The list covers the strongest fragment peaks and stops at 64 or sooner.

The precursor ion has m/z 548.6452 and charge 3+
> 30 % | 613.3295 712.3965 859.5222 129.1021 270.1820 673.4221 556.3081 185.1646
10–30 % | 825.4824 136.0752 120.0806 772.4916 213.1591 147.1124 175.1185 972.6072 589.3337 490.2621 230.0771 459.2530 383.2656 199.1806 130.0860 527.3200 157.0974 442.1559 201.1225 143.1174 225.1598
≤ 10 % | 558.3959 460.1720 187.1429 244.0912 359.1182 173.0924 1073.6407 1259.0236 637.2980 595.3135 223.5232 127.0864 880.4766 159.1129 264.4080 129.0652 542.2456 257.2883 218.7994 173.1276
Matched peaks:
ion	m/z
y8	859.5222
y1-H2O	129.1021
y6	673.4221
a2	185.1646
y7	772.4916
b2	213.1591
y1	147.1124
y9	972.6072
y1-NH3	130.0860
y5	558.3959
y3^2+	187.1429
int DNE	359.1182
Sequence: IVDNETISVDGKLIK [secure, 99%]
Mods: none
Share of listed intensity explained: 34%
Bonds covered: 8 of 14

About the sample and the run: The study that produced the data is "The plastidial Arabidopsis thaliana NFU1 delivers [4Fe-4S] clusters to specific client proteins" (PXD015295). Species: Arabidopsis thaliana. Sample conditions: material: seedlings; time: 14 days; extract: anti-GFP co-immunoprecipitate. Digest: trypsin. Spectra were acquired on Q Exactive. Peaks come from MaxQuant's processed lists, in which most multiply charged fragments are given as 1+.